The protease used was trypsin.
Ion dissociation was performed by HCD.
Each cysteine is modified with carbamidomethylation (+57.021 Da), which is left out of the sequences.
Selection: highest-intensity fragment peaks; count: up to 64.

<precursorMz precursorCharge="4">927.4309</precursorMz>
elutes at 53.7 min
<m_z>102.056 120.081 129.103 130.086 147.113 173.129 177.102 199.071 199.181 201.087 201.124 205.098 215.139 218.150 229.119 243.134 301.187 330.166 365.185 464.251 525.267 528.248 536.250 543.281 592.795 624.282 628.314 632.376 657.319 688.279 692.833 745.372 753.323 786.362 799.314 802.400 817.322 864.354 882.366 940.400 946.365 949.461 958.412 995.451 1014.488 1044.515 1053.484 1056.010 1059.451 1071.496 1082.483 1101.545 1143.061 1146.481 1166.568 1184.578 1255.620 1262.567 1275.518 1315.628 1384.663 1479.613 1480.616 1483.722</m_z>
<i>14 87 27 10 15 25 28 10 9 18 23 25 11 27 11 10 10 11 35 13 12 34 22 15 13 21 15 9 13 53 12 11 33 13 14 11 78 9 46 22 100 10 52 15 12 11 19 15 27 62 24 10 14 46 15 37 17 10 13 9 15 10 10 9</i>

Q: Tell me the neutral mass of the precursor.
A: The calculation (m/z − 1.00728) × 4 returns 3705.694 Da.

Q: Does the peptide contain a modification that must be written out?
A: Modified: yes (oxidation on M31).

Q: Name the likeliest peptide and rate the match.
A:
#1 EGDKINEGDLIAEVETDKATVGFESLEECYM(ox)AK (prob. 99%)

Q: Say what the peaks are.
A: 102.056 [a1] | 120.081 [imm(F)] | 129.103 [y1-H2O] | 130.086 [y1-NH3] | 147.113 [y1] | 177.102 [int. GF-CO] | 201.087 [int. AE] | 201.124 [y2-NH3] | 205.098 [int. GF] | 215.139 [int. LE-CO] | 218.150 [y2] | 229.119 [int. DL] | 243.134 [int. LE] | 301.187 [y3-CH4SO] | 330.166 [int. VET] | 365.185 [y3] | 464.251 [y4-CH4SO] | 525.267 [b5-H2O] | 528.248 [y4] | 536.250 [b10(2+)] | 543.281 [b5] | 592.795 [b11(2+)] | 624.282 [y5-CH4SO] | 628.314 [b12(2+)] | 657.319 [b6] | 688.279 [y5] | 692.833 [b13(2+)] | 753.323 [y6-CH4SO] | 786.362 [b7] | 799.314 [y6-H2O] | 817.322 [y6] | 882.366 [y7-CH4SO] | 940.400 [b9-H2O] | 946.365 [y7] | 958.412 [b9] | 995.451 [y8-CH4SO] | 1014.488 [b19(2+)] | 1053.484 [b10-H2O] | 1056.010 [b20-H2O(2+)] | 1059.451 [y8] | 1071.496 [b10] | 1082.483 [y9-CH4SO] | 1143.061 [b22(2+)] | 1146.481 [y9] | 1166.568 [b11-H2O] | 1184.578 [b11] | 1255.620 [b12] | 1275.518 [y10] | 1315.628 [b25-H2O(2+)] | 1384.663 [b13] | 1479.613 [y12] | 1480.616 [y12 iso1] | 1483.722 [b14]

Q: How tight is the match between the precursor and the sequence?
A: Theoretical m/z = 927.4301, thus error = +0.8 ppm.

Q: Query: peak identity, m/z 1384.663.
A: The signal at m/z 1384.663 is annotated b13: the first 13 residues (EGDKINEGDLIAE), charge 1+.

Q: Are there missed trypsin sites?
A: 2 left uncut: after K4 and K18.

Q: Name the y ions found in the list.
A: y1, y2, y3, y4, y5, y6, y7, y8, y9, y10 and y12.